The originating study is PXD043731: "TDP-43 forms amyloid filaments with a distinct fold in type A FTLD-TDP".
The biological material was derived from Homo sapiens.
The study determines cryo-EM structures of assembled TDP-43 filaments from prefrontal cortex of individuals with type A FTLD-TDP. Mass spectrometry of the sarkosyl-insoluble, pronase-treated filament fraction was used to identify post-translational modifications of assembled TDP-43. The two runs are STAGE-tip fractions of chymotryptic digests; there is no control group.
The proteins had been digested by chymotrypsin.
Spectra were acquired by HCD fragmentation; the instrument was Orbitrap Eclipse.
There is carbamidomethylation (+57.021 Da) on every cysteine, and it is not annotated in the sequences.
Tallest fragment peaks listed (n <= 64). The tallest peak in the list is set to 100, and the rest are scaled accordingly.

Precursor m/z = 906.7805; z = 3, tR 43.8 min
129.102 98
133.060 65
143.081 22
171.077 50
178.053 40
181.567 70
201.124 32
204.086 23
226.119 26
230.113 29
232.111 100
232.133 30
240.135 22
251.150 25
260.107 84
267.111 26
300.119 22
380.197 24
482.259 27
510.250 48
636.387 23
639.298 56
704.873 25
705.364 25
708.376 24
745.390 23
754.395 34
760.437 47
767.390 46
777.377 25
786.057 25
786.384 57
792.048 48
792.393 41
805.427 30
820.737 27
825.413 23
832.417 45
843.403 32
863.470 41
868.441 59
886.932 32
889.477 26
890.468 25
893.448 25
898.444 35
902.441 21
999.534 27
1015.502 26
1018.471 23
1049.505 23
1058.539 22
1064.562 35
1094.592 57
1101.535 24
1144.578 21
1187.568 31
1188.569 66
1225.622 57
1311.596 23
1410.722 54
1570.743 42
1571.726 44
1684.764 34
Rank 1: CVLHEKTPVSEKVTKCCTESLVN
Conf.: confident
Chemical formula: C113H192N32O39S3
Theoretical neutral mass: 2717.3187 Da
Error: +0.4 ppm
Explained intensity: 29%
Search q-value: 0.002
Taxon: Bos taurus
Observed mass: 2717.320 Da
Peptide ends: one end was not made by the enzyme
Order not fixed by the main ion series: C1-V2, L3-H4, P8-V9, S10-K12, T14-S20
Ions assigned: 232.111 a2; 260.107 b2; 133.060 y1; 868.441 b7; 639.298 b5; 510.250 b4; 767.390 b6; 1064.562 b9; 754.395 b13 2+; 1187.568 b20 2+; 232.133 y2; 482.259 a4; 704.873 b12 2+; 380.197 internal LHE; 745.390 b13-H2O 2+